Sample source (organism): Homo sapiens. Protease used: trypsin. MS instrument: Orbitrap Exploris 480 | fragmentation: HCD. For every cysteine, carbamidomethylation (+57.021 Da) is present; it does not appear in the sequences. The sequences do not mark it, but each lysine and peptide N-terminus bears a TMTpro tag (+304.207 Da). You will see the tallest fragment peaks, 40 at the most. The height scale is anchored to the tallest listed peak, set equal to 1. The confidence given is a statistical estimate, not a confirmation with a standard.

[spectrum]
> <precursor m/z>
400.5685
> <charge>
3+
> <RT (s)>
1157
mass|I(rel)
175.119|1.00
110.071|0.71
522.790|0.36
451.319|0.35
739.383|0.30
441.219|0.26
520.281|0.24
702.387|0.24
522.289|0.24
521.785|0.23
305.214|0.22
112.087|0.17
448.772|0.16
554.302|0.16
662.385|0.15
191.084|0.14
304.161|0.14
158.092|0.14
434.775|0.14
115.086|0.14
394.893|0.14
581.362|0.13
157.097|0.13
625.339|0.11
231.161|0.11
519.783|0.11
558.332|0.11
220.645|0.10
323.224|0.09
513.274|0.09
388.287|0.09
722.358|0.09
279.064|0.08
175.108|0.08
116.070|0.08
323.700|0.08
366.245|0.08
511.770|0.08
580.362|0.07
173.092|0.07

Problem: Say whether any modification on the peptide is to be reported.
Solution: No reportable modification.

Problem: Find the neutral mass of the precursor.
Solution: First m/z − 1.00728, then × 3: 1198.684 Da.

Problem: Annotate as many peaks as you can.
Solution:
* 175.119 = y1
* 304.161 = y2
* 441.219 = y3
* 554.302 = y4
* 625.339 = y5
* 739.383 = y6
* 231.161 = b1^2
* 323.700 = b3^2
* 448.772 = b5^2
* 158.092 = y1-17
* 722.358 = y6-17
* 558.332 = b2-17
* 394.893 = precursor-17^3
* 110.071 = H immonium
* 112.087 = R-17 immonium
* 305.214 = cleaved tag

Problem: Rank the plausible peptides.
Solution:
- RNALHER, probability 99%

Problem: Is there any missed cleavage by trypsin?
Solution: Missed cleavage count: 1; located after R1.

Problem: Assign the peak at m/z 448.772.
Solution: The ion b5^2 gives the peak at m/z 448.772; it corresponds to the first 5 residues (RNALH), charge 2+.